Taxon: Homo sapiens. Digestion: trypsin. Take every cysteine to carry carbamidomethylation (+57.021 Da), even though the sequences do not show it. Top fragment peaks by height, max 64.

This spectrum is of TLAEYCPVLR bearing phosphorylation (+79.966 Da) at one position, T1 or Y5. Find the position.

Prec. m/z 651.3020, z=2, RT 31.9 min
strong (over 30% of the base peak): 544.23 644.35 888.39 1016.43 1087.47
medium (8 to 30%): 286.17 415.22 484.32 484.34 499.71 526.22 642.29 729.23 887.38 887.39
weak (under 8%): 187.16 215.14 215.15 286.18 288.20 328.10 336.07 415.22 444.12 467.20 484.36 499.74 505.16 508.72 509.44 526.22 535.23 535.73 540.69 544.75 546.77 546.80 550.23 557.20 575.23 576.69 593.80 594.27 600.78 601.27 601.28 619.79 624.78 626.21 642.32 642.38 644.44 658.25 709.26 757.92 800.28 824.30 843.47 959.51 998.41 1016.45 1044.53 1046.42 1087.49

Agreement with y8++ at 544.23, y7+ at 1016.43 and y8+ at 1087.47 is found for Y5 but not for T1. Y5 is the modified position, so the peptide reads TLAEY[Phospho]CPVLR.

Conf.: 0.99
Fragment annotation: {"544.23": "y8++", "1087.47": "y8+", "1016.43": "y7+", "644.35": "y5+", "484.32": "y4+", "887.38": "y6+", "286.17": "b3+", "642.29": "parent-H2O++", "499.71": "y7-H2O++", "535.73": "y8-NH3++", "800.28": "b6-H2O+", "415.22": "b4+", "508.72": "y7++", "658.25": "b5+", "601.28": "y9++ 13C", "535.23": "y8-H2O++", "288.20": "y2+", "998.41": "y7-H2O+", "215.14": "b2+", "444.12": "internal AEY[Phospho]", "557.20": "internal LAEY[Phospho]", "600.78": "y9++"}